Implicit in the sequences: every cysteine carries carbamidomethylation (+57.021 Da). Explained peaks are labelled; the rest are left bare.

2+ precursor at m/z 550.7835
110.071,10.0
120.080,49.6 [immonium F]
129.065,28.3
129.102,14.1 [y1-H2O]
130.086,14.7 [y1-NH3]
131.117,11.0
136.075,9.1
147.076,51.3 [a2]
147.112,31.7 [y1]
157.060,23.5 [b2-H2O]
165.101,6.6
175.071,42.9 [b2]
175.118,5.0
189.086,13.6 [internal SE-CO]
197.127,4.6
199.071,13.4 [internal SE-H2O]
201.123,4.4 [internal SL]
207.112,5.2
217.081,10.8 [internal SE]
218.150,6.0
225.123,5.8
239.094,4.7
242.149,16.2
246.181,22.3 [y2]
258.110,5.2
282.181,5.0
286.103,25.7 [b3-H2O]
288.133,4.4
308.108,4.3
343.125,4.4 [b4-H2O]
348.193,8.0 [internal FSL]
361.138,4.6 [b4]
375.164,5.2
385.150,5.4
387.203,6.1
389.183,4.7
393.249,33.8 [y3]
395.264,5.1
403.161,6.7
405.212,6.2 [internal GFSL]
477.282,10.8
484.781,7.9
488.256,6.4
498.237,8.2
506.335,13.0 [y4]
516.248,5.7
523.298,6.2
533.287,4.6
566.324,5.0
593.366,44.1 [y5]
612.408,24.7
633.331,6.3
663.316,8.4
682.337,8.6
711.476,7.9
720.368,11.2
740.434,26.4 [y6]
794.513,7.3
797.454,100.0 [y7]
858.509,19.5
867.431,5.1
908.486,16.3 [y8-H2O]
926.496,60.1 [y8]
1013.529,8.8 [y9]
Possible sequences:
* SSEGFSLFVK - 99%
Formula: C51H77N11O16; Matched intensity: 67%; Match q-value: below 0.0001; From protein: Unconventional myosin-VIIa (MYO7A, Q13402); Residues: 1939-1948; Taxon: Homo sapiens; Neutral mass: 1099.552 Da

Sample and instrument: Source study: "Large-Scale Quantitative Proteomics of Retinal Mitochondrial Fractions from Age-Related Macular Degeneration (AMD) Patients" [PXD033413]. In terms of species, the sample is from Homo sapiens. The sample: material: retinal pigment epithelium, organelle-enriched fraction; clinical group: early AMD (Minnesota Grading System stage 2). Proteins were cut into peptides with trypsin. The instrument in this experiment was Orbitrap Fusion Lumos.